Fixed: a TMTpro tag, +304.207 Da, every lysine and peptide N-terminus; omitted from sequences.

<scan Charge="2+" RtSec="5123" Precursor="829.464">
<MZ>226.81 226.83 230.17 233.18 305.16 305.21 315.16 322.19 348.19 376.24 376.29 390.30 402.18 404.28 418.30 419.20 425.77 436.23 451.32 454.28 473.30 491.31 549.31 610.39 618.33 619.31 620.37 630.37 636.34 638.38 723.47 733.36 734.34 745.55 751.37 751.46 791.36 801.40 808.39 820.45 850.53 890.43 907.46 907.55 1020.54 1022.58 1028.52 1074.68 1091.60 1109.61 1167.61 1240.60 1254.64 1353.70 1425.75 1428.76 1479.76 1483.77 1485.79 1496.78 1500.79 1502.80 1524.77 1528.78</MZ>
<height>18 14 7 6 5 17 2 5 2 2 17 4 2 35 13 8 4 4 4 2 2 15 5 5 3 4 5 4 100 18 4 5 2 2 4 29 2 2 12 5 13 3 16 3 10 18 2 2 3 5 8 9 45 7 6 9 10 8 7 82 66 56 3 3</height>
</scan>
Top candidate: VSFIVGDSLNFR [very strong]
Modified residues: only the fixed ones
Formula: C70[13C]7H121N17[15N]2O21
Calculated mass: 1656.9160 Da
Explained intensity: 55%
Bond coverage: 10 of 11
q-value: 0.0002
Taxon: Bdellovibrio bacteriovorus
Observed mass: 1656.913 Da
Annotation: y2-NH3 at 305.16; tag ion at 305.21; int. SLN at 315.16; y2 at 322.19; int. SFI at 348.19; a1 at 376.29; b1 at 404.28; y3-NH3 at 419.20; y3 at 436.23; b2-H2O at 473.30; b2 at 491.31; y4 at 549.31; a3 at 610.39; y5-H2O at 618.33; y5-NH3 at 619.31; b3-H2O at 620.37; y5 at 636.34; b3 at 638.38; a4 at 723.47; y6-H2O at 733.36; y6-NH3 at 734.34; y6 at 751.37; b4 at 751.46; y7-NH3 at 791.36; y7 at 808.39; precursor-H2O²⁺ at 820.45; b5 at 850.53; y8-NH3 at 890.43; y8 at 907.46; b6 at 907.55; y9 at 1020.54; b7 at 1022.58; b8-H2O at 1091.60; b8 at 1109.61; y10 at 1167.61; y11 at 1254.64

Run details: The sample analysed here came from Bdellovibrio bacteriovorus HD100. Protease: trypsin. What were the spectra measured on? Orbitrap Fusion Lumos.